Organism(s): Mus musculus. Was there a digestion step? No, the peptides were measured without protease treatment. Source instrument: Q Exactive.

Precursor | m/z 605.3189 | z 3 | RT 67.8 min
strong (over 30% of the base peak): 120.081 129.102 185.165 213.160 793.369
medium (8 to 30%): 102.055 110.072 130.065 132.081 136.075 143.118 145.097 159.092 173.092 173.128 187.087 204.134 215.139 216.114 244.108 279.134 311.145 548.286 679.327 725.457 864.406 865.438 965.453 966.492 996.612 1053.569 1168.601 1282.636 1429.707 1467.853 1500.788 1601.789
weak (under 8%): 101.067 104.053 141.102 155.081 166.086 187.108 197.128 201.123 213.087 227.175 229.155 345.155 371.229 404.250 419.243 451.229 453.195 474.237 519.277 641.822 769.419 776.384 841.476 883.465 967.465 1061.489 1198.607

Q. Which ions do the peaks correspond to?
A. 110.072 immonium H; 120.081 immonium F; 185.165 a2; 187.108 y2-NH3; 204.134 y2; 213.160 b2; 404.250 y4; 519.277 y5; 641.822 y12(2+); 769.419 y7; 883.465 y8; 1053.569 y10; 1168.601 y11; 1282.636 y12; 1429.707 y13; 1601.789 y15

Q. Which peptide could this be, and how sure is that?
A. VITAFNDGLNHLDSLKG (firm)

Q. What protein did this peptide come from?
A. Hemoglobin subunit beta-1 (Hbb-b1, P02088), residues 68 to 84; number of other genes with the same peptide: 2.

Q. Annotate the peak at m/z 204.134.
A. The peak at m/z 204.134 belongs to y2, i.e. the last 2 residues (KG), charge 1+.